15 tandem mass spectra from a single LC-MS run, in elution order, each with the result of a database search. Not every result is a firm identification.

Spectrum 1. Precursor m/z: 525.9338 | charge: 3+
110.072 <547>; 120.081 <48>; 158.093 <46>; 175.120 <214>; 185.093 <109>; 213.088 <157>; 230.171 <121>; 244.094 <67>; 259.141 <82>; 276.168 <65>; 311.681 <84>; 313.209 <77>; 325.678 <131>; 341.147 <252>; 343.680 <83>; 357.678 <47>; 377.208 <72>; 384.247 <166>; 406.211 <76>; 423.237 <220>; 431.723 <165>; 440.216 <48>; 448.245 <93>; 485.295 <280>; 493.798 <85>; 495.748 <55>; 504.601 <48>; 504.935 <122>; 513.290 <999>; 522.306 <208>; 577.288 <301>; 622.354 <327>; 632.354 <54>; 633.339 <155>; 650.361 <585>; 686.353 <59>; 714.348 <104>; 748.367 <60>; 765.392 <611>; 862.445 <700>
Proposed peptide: (tmt)-M(ox)AEHPDQVFTR (confidence 99%)
Calculated monoisotopic mass: 1574.7714 Da; Explained intensity: 84%; Protein match: Stage 0 sporulation protein A homolog (Dhaf_1285, B8G223); Specificity: one end was not made by the enzyme
Assignments:
m/z 175.120: y1
m/z 276.168: y2
m/z 423.237: y3
m/z 522.306: y4
m/z 650.361: y5
m/z 765.392: y6
m/z 862.445: y7
m/z 431.723: y7^2
m/z 377.208: b1
m/z 448.245: b2
m/z 577.288: b3
m/z 714.348: b4
m/z 357.678: b4^2
m/z 158.093: y1-NH3
m/z 259.141: y2-NH3
m/z 406.211: y3-NH3
m/z 632.354: y5-H2O
m/z 633.339: y5-NH3
m/z 748.367: y6-NH3
m/z 384.247: b2-CH4SO
m/z 513.290: b3-CH4SO
m/z 686.353: a4
m/z 504.601: prec-CH4SO^3
m/z 185.093: internal-PD-CO
m/z 213.088: internal-PD
m/z 244.094: internal-DQ
m/z 341.147: internal-PDQ
m/z 440.216: internal-PDQV
m/z 110.072: Imm-H
m/z 120.081: Imm-F
m/z 230.171: intact tag

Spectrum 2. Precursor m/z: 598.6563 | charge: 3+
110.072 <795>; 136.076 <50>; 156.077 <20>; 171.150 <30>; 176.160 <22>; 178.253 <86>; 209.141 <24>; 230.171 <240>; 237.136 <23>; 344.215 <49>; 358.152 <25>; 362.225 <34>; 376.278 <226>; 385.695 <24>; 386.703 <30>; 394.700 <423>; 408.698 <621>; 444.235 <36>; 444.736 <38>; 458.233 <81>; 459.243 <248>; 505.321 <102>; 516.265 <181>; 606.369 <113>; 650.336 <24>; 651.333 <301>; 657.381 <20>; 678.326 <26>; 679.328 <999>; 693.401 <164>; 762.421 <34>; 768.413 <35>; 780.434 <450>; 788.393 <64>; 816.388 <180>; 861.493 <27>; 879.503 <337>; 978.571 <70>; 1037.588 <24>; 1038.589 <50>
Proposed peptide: (tmt)-NN(deam)GYHVVSSTEK(tmt) (confidence 99%)
Calculated monoisotopic mass: 1792.9361 Da; Explained intensity: 85%; Protein match: Threonylcarbamoyladenosine tRNA methylthiotransferase MtaB (Dhaf_4295, B8FUN0)
Assignments:
m/z 376.278: y1
m/z 505.321: y2
m/z 606.369: y3
m/z 693.401: y4
m/z 780.434: y5
m/z 879.503: y6
m/z 978.571: y7
m/z 344.215: b1
m/z 459.243: b2
m/z 516.265: b3
m/z 679.328: b4
m/z 816.388: b5
m/z 408.698: b5^2
m/z 458.233: b6^2
m/z 762.421: y5-H2O
m/z 861.493: y6-H2O
m/z 651.333: a4
m/z 788.393: a5
m/z 209.141: internal-HV-CO
m/z 237.136: internal-HV
m/z 358.152: internal-GYH
m/z 110.072: Imm-H
m/z 136.076: Imm-Y
m/z 230.171: intact tag

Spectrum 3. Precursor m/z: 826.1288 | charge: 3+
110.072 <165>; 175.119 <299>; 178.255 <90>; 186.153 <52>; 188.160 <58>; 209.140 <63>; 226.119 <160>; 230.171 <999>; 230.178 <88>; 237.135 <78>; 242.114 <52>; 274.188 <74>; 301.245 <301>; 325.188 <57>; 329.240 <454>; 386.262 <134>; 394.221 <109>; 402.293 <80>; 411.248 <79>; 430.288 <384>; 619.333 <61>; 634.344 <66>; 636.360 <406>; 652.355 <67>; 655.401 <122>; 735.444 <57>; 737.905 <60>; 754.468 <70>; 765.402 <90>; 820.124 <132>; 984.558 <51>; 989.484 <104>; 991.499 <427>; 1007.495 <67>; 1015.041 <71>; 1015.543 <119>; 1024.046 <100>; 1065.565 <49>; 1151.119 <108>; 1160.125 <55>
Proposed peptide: (tmt)-VTPQVTEQK(tmt)P(ox)EEPQHVR (confidence 75%)
Assignments:
m/z 175.119: y1
m/z 274.188: y2
m/z 411.248: y3
m/z 636.360: y5
m/z 765.402: y6
m/z 1007.495: y8
m/z 1024.046: y15^2
m/z 329.240: b1
m/z 430.288: b2
m/z 655.401: b4
m/z 754.468: b5
m/z 984.558: b7
m/z 735.444: b9^2
m/z 394.221: y3-NH3
m/z 619.333: y5-NH3
m/z 989.484: y8-H2O
m/z 737.905: y10-H2O^2
m/z 1015.041: y15-H2O^2
m/z 1065.565: y16-H2O^2
m/z 301.245: a1
m/z 402.293: a2
m/z 820.124: prec-H2O^3
m/z 209.140: internal-HV-CO
m/z 226.119: internal-PQ
m/z 237.135: internal-HV
m/z 325.188: internal-PQV
m/z 110.072: Imm-H
m/z 230.171: intact tag
m/z 1015.543: y15-H2O^2 M+1

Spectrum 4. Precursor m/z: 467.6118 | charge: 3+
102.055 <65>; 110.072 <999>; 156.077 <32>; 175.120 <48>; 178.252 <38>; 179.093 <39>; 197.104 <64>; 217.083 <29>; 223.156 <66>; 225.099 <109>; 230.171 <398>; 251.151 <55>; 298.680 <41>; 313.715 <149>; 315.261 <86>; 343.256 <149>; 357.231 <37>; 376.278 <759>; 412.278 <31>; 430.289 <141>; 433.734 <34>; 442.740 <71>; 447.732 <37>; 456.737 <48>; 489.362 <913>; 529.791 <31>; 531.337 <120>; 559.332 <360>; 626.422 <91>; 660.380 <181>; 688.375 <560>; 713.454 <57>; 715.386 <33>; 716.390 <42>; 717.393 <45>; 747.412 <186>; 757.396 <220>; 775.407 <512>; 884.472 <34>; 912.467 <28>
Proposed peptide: (tmt)-ISEESHLK(tmt) (confidence 99%)
Calculated monoisotopic mass: 1399.8077 Da; Explained intensity: 94%; Protein match: Glucose-1-phosphate cytidylyltransferase (Dhaf_4187, B8FTV2)
Assignments:
m/z 376.278: y1
m/z 489.362: y2
m/z 626.422: y3
m/z 313.715: y3^2
m/z 713.454: y4
m/z 357.231: y4^2
m/z 529.791: y7^2
m/z 343.256: b1
m/z 430.289: b2
m/z 559.332: b3
m/z 688.375: b4
m/z 775.407: b5
m/z 912.467: b6
m/z 456.737: b6^2
m/z 412.278: b2-H2O
m/z 757.396: b5-H2O
m/z 447.732: b6-H2O^2
m/z 315.261: a1
m/z 531.337: a3
m/z 660.380: a4
m/z 747.412: a5
m/z 884.472: a6
m/z 197.104: internal-SH-CO
m/z 217.083: internal-SE
m/z 223.156: internal-HL-CO
m/z 225.099: internal-SH
m/z 251.151: internal-HL
m/z 102.055: Imm-E
m/z 110.072: Imm-H
m/z 230.171: intact tag

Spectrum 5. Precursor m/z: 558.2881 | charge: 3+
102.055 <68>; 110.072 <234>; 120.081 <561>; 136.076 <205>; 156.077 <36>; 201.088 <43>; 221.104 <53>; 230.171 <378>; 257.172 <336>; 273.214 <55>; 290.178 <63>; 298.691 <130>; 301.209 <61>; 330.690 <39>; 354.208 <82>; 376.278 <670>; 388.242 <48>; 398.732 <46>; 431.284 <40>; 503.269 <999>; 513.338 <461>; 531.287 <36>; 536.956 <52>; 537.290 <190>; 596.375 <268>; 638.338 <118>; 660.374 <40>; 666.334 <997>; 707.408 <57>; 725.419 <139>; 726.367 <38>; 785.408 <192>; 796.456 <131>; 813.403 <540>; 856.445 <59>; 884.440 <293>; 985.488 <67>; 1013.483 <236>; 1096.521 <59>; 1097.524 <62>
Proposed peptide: (tmt)-ASDYFAEM(ox)HK(tmt) (confidence 99%)
Calculated monoisotopic mass: 1671.8332 Da; Explained intensity: 92%; Protein match: Glutamine--tRNA ligase (glnS, B8G0E0); Specificity: one end was not made by the enzyme
Assignments:
m/z 376.278: y1
m/z 513.338: y2
m/z 257.172: y2^2
m/z 660.374: y3
m/z 330.690: y3^2
m/z 301.209: b1
m/z 388.242: b2
m/z 503.269: b3
m/z 666.334: b4
m/z 813.403: b5
m/z 884.440: b6
m/z 1013.483: b7
m/z 596.375: y3-CH4SO
m/z 298.691: y3-CH4SO^2
m/z 725.419: y4-CH4SO
m/z 796.456: y5-CH4SO
m/z 1096.521: b8-CH4SO
m/z 273.214: a1
m/z 638.338: a4
m/z 785.408: a5
m/z 856.445: a6
m/z 985.488: a7
m/z 536.956: prec-CH4SO^3
m/z 201.088: internal-AE
m/z 102.055: Imm-E
m/z 110.072: Imm-H
m/z 120.081: Imm-F
m/z 136.076: Imm-Y
m/z 230.171: intact tag
m/z 1097.524: b8-CH4SO M+1

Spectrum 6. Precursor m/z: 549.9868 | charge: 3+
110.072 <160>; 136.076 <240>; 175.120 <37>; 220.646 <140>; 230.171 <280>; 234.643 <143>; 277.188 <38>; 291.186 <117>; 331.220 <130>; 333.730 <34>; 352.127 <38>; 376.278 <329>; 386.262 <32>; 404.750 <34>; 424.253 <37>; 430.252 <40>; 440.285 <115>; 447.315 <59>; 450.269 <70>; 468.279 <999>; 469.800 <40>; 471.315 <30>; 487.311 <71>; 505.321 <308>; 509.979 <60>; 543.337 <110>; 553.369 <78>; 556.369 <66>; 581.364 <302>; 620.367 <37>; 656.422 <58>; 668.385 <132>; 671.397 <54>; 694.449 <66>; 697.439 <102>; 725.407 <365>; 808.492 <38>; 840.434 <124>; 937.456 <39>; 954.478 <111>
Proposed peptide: (tmt)-THLLNN(deam)GYEK(tmt) (confidence 85%); (tmt)-THLLNNGYEK(tmt) picked at isotope +1 (confidence 5%)
Either deamidation, or the instrument picked a heavier isotope.
Calculated monoisotopic mass: 1646.9034 Da; Explained intensity: 81%; Protein match: Mini-ribonuclease 3 (mrnC, Q250Q5)
Assignments, taking the likeliest candidate:
m/z 376.278: y1
m/z 505.321: y2
m/z 668.385: y3
m/z 725.407: y4
m/z 840.434: y5
m/z 954.478: y6
m/z 331.220: b1
m/z 468.279: b2
m/z 234.643: b2^2
m/z 581.364: b3
m/z 291.186: b3^2
m/z 694.449: b4
m/z 808.492: b5
m/z 404.750: b5^2
m/z 487.311: y2-H2O
m/z 937.456: y6-NH3
m/z 450.269: b2-H2O
m/z 440.285: a2
m/z 553.369: a3
m/z 110.072: Imm-H
m/z 136.076: Imm-Y
m/z 230.171: intact tag

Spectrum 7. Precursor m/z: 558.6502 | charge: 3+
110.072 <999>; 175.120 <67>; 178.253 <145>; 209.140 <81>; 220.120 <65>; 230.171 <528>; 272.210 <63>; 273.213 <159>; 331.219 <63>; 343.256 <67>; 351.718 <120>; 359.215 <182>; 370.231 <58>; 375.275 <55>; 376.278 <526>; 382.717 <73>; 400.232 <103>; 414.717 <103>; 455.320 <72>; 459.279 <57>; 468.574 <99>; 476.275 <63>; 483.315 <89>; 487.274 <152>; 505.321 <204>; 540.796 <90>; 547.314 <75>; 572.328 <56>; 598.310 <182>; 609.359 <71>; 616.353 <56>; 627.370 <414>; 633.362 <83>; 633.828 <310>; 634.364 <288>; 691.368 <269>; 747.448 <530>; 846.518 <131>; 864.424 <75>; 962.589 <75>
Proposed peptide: (tmt)-M(diox)GLQHVLEEK(tmt) (confidence 90%)
Calculated monoisotopic mass: 1672.9224 Da; Explained intensity: 54%; Protein match: Xanthine dehydrogenase (Dhaf_3138, B8G0A0)
Assignments:
m/z 376.278: y1
m/z 505.321: y2
m/z 634.364: y3
m/z 747.448: y4
m/z 846.518: y5
m/z 691.368: b4
m/z 414.717: b5^2
m/z 616.353: y3-H2O
m/z 547.314: y7-H2O^2
m/z 110.072: Imm-H
m/z 230.171: intact tag

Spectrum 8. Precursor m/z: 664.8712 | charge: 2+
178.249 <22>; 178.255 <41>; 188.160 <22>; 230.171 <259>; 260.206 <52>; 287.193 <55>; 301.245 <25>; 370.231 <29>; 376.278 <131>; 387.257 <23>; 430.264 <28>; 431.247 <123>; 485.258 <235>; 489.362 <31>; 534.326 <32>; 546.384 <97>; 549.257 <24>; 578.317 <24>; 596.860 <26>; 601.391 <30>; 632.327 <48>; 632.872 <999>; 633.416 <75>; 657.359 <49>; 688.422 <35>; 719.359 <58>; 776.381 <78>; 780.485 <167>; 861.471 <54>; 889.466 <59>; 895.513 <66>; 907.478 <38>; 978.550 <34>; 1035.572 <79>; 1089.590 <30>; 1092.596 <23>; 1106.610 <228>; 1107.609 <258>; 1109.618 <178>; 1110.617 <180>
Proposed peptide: (tmt)-GM(ox)DFSGLK(tmt) (confidence 99%)
Calculated monoisotopic mass: 1327.7212 Da; Explained intensity: 60%; Protein match: 2-succinyl-5-enolpyruvyl-6-hydroxy-3-cyclohexene-1-carboxylate synthase (menD, B8FTY8); Specificity: one end was not made by the enzyme
Assignments:
m/z 376.278: y1
m/z 489.362: y2
m/z 546.384: y3
m/z 633.416: y4
m/z 780.485: y5
m/z 895.513: y6
m/z 287.193: b1
m/z 549.257: b3
m/z 978.550: y7-CH4SO
m/z 370.231: b2-CH4SO
m/z 485.258: b3-CH4SO
m/z 632.327: b4-CH4SO
m/z 719.359: b5-CH4SO
m/z 776.381: b6-CH4SO
m/z 889.466: b7-CH4SO
m/z 632.872: prec-CH4SO^2
m/z 230.171: intact tag

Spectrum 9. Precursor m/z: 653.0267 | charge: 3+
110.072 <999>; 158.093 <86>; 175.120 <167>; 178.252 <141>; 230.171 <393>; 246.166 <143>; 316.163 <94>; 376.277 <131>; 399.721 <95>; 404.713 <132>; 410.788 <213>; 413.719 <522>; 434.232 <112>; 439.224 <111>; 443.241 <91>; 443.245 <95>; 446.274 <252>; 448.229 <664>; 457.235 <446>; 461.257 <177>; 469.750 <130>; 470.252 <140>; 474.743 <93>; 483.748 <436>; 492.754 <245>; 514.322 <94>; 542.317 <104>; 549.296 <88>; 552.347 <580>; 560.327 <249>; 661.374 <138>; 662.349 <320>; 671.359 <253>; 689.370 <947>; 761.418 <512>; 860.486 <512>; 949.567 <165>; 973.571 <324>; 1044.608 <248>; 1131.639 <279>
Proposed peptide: unknown

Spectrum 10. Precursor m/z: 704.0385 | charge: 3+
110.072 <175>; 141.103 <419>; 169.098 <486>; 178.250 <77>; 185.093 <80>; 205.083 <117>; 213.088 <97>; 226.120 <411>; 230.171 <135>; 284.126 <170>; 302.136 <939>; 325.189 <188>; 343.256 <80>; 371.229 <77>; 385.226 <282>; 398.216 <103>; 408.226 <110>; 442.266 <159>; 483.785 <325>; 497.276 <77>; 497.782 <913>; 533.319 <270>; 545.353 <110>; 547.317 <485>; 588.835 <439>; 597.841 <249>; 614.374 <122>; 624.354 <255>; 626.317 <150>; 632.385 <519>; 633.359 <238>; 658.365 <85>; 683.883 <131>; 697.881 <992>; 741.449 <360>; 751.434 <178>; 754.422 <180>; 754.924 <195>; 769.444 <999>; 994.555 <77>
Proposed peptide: (tmt)-LTTSHPQVTAELVSDPAD (confidence 99%)
Calculated monoisotopic mass: 2109.0793 Da; Explained intensity: 88%; Protein match: Putative cell wall binding repeat 2-containing protein (Dhaf_4483, B8FWI6); Specificity: one end was not made by the enzyme
Assignments:
m/z 205.083: y2
m/z 302.136: y3
m/z 343.256: b1
m/z 545.353: b3
m/z 632.385: b4
m/z 769.444: b5
m/z 385.226: b5^2
m/z 994.555: b7
m/z 497.782: b7^2
m/z 547.317: b8^2
m/z 597.841: b9^2
m/z 633.359: b10^2
m/z 697.881: b11^2
m/z 754.422: b12^2
m/z 284.126: y3-H2O
m/z 614.374: b4-H2O
m/z 751.434: b5-H2O
m/z 588.835: b9-H2O^2
m/z 624.354: b10-H2O^2
m/z 741.449: a5
m/z 141.103: internal-PA-CO
m/z 169.098: internal-PA
m/z 185.093: internal-DP-CO
m/z 213.088: internal-DP
m/z 226.120: internal-PQ
m/z 325.189: internal-PQV
m/z 497.276: internal-PQVTA
m/z 626.317: internal-PQVTAE
m/z 110.072: Imm-H
m/z 230.171: intact tag
m/z 754.924: b12^2 M+1

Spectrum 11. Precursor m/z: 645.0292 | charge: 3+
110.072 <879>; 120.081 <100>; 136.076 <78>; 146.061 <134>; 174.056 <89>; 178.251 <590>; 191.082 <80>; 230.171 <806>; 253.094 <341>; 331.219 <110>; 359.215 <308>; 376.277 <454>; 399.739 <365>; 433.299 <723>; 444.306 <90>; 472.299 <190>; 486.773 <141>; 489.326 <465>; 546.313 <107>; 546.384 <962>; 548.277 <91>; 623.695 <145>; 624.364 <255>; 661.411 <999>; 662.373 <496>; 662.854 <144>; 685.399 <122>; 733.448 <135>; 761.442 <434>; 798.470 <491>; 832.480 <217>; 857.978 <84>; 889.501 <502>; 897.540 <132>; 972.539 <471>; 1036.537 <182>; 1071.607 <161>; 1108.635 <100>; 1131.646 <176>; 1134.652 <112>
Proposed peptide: (tmt)-EIW(kyn)VAGM(ox)VHDLGK(tmt) (confidence 90%)
Calculated monoisotopic mass: 1932.0545 Da; Explained intensity: 78%; Protein match: Metal dependent phosphohydrolase (Dhaf_4392, B8FVJ5)
Assignments:
m/z 376.277: y1
m/z 433.299: y2
m/z 546.384: y3
m/z 661.411: y4
m/z 798.470: y5
m/z 399.739: y5^2
m/z 897.540: y6
m/z 359.215: b1
m/z 472.299: b2
m/z 662.373: b3
m/z 761.442: b4
m/z 832.480: b5
m/z 889.501: b6
m/z 1036.537: b7
m/z 1108.635: y9-CH4SO
m/z 972.539: b7-CH4SO
m/z 1071.607: b8-CH4SO
m/z 331.219: a1
m/z 444.306: a2
m/z 733.448: a4
m/z 623.695: prec-CH4SO^3
m/z 253.094: internal-HD
m/z 110.072: Imm-H
m/z 230.171: intact tag

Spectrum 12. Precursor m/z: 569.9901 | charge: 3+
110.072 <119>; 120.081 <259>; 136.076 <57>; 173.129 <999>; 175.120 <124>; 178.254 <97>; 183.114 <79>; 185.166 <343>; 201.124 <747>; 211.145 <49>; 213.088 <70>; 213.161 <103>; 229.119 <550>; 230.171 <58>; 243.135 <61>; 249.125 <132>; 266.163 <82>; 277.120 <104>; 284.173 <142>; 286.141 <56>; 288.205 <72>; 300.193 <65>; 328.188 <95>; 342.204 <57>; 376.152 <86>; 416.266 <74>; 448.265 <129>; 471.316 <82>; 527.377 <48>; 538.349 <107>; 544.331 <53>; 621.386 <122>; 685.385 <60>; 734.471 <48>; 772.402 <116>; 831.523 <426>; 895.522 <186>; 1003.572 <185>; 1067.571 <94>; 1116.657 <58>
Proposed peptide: TVVEVIGDPLM(ox)HLIR (confidence 98%)
Calculated monoisotopic mass: 1706.9389 Da; Explained intensity: 78%; Protein match: Chemotaxis protein CheA (Dhaf_4155, B8FTS1)
Assignments:
m/z 175.120: y1
m/z 288.205: y2
m/z 538.349: y4
m/z 685.385: y5
m/z 895.522: y7
m/z 448.265: y7^2
m/z 1067.571: y9
m/z 201.124: b2
m/z 300.193: b3
m/z 621.386: y5-CH4SO
m/z 734.471: y6-CH4SO
m/z 831.523: y7-CH4SO
m/z 416.266: y7-CH4SO^2
m/z 1003.572: y9-CH4SO
m/z 1116.657: y10-CH4SO
m/z 183.114: b2-H2O
m/z 173.129: a2
m/z 185.166: internal-VI-CO
m/z 211.145: internal-PL
m/z 213.088: internal-DP
m/z 213.161: internal-VI
m/z 229.119: internal-VE
m/z 286.141: internal-IGD
m/z 328.188: internal-VVE
m/z 342.204: internal-EVI
m/z 110.072: Imm-H

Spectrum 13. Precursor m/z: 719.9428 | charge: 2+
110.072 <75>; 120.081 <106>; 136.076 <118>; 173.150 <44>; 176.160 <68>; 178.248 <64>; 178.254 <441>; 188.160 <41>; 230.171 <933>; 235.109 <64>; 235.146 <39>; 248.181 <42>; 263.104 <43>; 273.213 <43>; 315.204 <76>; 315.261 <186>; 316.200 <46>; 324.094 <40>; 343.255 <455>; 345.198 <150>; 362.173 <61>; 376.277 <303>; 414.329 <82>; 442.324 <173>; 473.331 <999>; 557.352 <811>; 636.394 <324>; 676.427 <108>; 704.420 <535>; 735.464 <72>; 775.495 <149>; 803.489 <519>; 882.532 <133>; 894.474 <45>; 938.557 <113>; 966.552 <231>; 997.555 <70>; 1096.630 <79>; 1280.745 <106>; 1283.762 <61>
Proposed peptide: (tmt)-LVDFVYPK(tmt) (confidence 99%)
Calculated monoisotopic mass: 1437.8637 Da; Explained intensity: 83%; Protein match: 4Fe-4S ferredoxin-type domain-containing protein (Dhaf_3083, B8G045); Specificity: one end was not made by the enzyme
Assignments:
m/z 376.277: y1
m/z 473.331: y2
m/z 636.394: y3
m/z 735.464: y4
m/z 882.532: y5
m/z 997.555: y6
m/z 1096.630: y7
m/z 343.255: b1
m/z 442.324: b2
m/z 557.352: b3
m/z 704.420: b4
m/z 803.489: b5
m/z 966.552: b6
m/z 315.261: a1
m/z 414.329: a2
m/z 676.427: a4
m/z 775.495: a5
m/z 938.557: a6
m/z 235.109: internal-DF-CO
m/z 263.104: internal-DF
m/z 362.173: internal-VDF
m/z 120.081: Imm-F
m/z 136.076: Imm-Y
m/z 230.171: intact tag

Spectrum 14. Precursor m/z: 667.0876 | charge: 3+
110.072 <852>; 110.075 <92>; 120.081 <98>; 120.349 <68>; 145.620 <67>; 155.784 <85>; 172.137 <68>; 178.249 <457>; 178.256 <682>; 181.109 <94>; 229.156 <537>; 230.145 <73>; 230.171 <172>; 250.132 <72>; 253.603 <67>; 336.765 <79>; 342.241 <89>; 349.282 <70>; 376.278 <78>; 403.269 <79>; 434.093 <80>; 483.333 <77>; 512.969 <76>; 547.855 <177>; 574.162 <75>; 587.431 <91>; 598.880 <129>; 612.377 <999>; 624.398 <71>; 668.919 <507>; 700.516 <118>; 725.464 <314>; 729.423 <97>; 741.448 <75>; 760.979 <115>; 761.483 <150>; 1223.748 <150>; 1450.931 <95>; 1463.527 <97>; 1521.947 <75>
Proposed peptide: (tmt)-K(tmt)LPPAEEIIAHLPL (confidence 99%)
Calculated monoisotopic mass: 1998.2283 Da; Explained intensity: 58%; Protein match: Phospho-2-dehydro-3-deoxyheptonate aldolase (Dhaf_2517, B8FUD1); Specificity: one end was not made by the enzyme
Assignments:
m/z 229.156: y2
m/z 342.241: y3
m/z 587.431: b1
m/z 700.516: b2
m/z 483.333: b5^2
m/z 547.855: b6^2
m/z 1223.748: b7
m/z 612.377: b7^2
m/z 668.919: b8^2
m/z 725.464: b9^2
m/z 760.979: b10^2
m/z 110.072: Imm-H
m/z 230.171: intact tag
m/z 761.483: b10^2 M+1

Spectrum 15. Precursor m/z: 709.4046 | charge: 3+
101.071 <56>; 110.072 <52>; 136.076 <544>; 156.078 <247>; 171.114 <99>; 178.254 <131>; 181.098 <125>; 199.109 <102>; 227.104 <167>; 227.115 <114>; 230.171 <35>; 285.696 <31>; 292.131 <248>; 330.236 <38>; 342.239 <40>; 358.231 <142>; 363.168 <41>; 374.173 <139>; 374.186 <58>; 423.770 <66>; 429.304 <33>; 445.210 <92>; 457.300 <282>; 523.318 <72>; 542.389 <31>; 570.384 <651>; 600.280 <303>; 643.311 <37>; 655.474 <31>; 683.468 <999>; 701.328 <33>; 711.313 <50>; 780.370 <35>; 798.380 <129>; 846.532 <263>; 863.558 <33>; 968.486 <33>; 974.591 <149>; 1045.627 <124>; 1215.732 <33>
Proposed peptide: (tmt)-QVLIYQALGLPTPEFAH (confidence 99%)
Calculated monoisotopic mass: 2125.1775 Da; Explained intensity: 93%; Protein match: Glutamate--tRNA ligase (gltX, Q250Q8); Specificity: one end was not made by the enzyme
Assignments:
m/z 156.078: y1
m/z 227.115: y2
m/z 374.186: y3
m/z 600.280: y5
m/z 701.328: y6
m/z 798.380: y7
m/z 968.486: y9
m/z 358.231: b1
m/z 457.300: b2
m/z 570.384: b3
m/z 683.468: b4
m/z 846.532: b5
m/z 974.591: b6
m/z 1045.627: b7
m/z 1215.732: b9
m/z 780.370: y7-H2O
m/z 330.236: a1
m/z 429.304: a2
m/z 542.389: a3
m/z 655.474: a4
m/z 171.114: internal-LG
m/z 181.098: internal-PT-H2O
m/z 199.109: internal-PT
m/z 227.104: internal-PE
m/z 292.131: internal-YQ
m/z 363.168: internal-YQA
m/z 374.173: internal-PEF
m/z 445.210: internal-PEFA
m/z 643.311: internal-PTPEFA
m/z 101.071: Imm-Q
m/z 110.072: Imm-H
m/z 136.076: Imm-Y
m/z 230.171: intact tag

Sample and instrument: Sample species: Desulfitobacterium hafniense DCB-2. Desulfitobacterium hafniense strain DCB-2 was grown in six conditions (pyruvate fermentation and five respiratory combinations of electron donors: pyruvate, lactate, H2; and acceptors: fumarate, the organohalide 3-chloro-4-hydroxyphenylacetate) to identify proteins linked to each energy metabolism. Triplicate cultures (18 samples) were split over two TMT10plex sets with a pooled bridge channel, each set fractionated into 12 OFF-Gel fractions. The sample: strain: DCB-2; material: cells; extract: OFF-Gel peptide fraction; fraction: 05. Proteolysis was carried out with trypsin. For these measurements the instrument was Orbitrap Fusion Lumos and fragmentation was done by HCD.